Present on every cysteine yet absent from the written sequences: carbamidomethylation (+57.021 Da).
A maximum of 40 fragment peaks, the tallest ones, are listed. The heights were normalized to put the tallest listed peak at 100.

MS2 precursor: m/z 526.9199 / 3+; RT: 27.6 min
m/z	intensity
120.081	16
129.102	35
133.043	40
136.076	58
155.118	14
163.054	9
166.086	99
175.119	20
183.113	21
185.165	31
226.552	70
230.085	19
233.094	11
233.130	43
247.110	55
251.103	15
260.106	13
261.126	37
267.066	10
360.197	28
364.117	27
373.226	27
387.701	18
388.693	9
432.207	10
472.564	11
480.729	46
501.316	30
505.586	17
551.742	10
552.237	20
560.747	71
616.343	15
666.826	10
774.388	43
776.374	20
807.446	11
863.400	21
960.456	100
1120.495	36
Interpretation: VM(ox)LVCPSCDKPTR
Probability: 0.99
Other contenders: none in contention
Monoisotopic mass: 1577.7364 Da; Intensity explained: 55%; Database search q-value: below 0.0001; Protein match: Large ribosomal subunit protein uL24 (rplX, H9UD86); Location: 70-82; Species: Fervidobacterium pennivorans; Observed mass: 1577.738 Da; Order taken from the database: V1-M2, P11-T12
Ion assignments: 175.119 is y(1), 373.226 is y(3), 501.316 is y(4), 616.343 is y(5), 776.374 is y(6), 388.693 is y(6)(2+), 863.400 is y(7), 432.207 is y(7)(2+), 960.456 is y(8), 480.729 is y(8)(2+), 1120.495 is y(9), 560.747 is y(9)(2+), 666.826 is y(11)(2+), 247.110 is b(2), 360.197 is b(3), 551.742 is y(9)-18(2+), 552.237 is y(9)-17(2+), 183.113 is b(2)-64, 505.586 is prec-64(3+), 260.106 is VC internal, 261.126 is M(ox)L internal, 133.043 is imm. C(cam)

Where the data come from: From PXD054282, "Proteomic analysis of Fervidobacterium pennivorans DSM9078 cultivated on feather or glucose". Organism(s): Fervidobacterium pennivorans DSM 9078. Sample conditions: strain: DSM 9078; genome: CP003260. The peptides result from digestion with trypsin. Mass spectrometer: Orbitrap Exploris 480.